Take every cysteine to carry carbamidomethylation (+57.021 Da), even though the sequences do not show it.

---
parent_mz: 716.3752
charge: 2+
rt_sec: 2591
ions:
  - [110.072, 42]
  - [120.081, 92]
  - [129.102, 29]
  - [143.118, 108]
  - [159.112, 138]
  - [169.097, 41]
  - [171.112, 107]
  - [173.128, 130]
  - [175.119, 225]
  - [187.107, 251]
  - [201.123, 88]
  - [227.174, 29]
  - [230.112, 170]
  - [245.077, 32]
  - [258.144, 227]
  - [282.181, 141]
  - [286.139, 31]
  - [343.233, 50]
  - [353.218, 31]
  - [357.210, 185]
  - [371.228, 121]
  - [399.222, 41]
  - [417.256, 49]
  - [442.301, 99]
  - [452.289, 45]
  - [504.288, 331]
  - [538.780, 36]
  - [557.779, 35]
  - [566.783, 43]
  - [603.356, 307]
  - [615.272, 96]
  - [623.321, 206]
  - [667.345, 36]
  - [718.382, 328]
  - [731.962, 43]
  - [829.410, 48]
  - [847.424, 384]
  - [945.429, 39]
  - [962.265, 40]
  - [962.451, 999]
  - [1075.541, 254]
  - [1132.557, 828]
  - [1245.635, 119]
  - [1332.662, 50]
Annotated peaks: 175.12 [y1], 417.26 [y2], 504.29 [y3], 603.36 [y4], 718.38 [y5], 847.42 [y6], 962.45 [y7], 1075.54 [y8], 1132.56 [y9], 566.78 [y9++], 1245.64 [y10], 623.32 [y10++], 1332.66 [y11], 187.11 [b2], 357.21 [b4], 945.43 [y7-NH3], 557.78 [y9-H2O++], 169.10 [b2-H2O], 282.18 [b3-H2O], 452.29 [b5-H2O], 159.11 [a2], 143.12 [int. LG-CO], 171.11 [int. LG], 173.13 [int. SL-CO], 201.12 [int. SL], 245.08 [int. DE], 258.14 [int. SLG], 286.14 [int. GLD], 371.23 [int. SLGL], 399.22 [int. LGLD]
Rank 1: VSLGLDEDVSK[+114.0429]R
Confidence: almost certain, 99%
Modified residues: a diglycine remnant of ubiquitin on K11
Elemental formula: C59H102N18O23
Mass error: -0.5 ppm
Explained intensity: 87%
Cleavages seen: 11 of 11
Protein: 3-hydroxy-3-methylglutaryl-coenzyme A reductase (Hmgcr, Q01237)
Residues: 289-300
Precursor neutral mass: 1430.736 Da
Order not shown by the fragments: none

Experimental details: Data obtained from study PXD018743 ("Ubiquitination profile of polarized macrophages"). Organism(s): Mus musculus. Sample conditions: material: macrophages; treatment: vehicle (PBS); extract: K-ε-GG ubiquitin remnant peptide enrichment. The protease used was trypsin. The spectra come from Q Exactive, and fragmentation was by HCD.